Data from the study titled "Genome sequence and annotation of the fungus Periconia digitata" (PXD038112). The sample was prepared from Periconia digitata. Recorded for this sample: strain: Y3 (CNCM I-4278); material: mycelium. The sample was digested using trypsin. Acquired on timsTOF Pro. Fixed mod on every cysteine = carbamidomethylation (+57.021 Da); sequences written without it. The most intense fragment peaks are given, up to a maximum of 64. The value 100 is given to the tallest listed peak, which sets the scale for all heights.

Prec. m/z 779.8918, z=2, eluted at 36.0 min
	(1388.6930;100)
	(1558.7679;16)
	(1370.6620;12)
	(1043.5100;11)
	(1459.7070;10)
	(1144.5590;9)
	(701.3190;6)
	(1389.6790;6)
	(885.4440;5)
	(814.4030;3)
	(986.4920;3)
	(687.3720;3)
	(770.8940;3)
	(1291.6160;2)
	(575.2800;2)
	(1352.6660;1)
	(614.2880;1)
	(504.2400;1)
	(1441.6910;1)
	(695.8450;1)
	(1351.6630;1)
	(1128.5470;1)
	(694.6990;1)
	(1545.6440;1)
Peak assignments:
* 614.2880 = y4
* 701.3190 = y5
* 814.4030 = y6
* 885.4440 = y7
* 986.4920 = y8
* 1043.5100 = y9
* 1144.5590 = y10
* 1291.6160 = y11
* 1388.6930 = y12
* 1459.7070 = y13
* 1370.6620 = y12-H2O
* 1441.6910 = y13-H2O
* 770.8940 = parent-H2O^2
* 504.2400 = int PFTGT
* 575.2800 = int PFTGTA
Candidate: VAPFTGTAISEYFR [confident, 99%]
Formula: C73H107N17O21
Calculated monoisotopic mass: 1557.7827 Da
Bond coverage: 10 of 13
From protein: ATP synthase subunit alpha (PDIGIT_LOCUS2153, A0A9W4U388)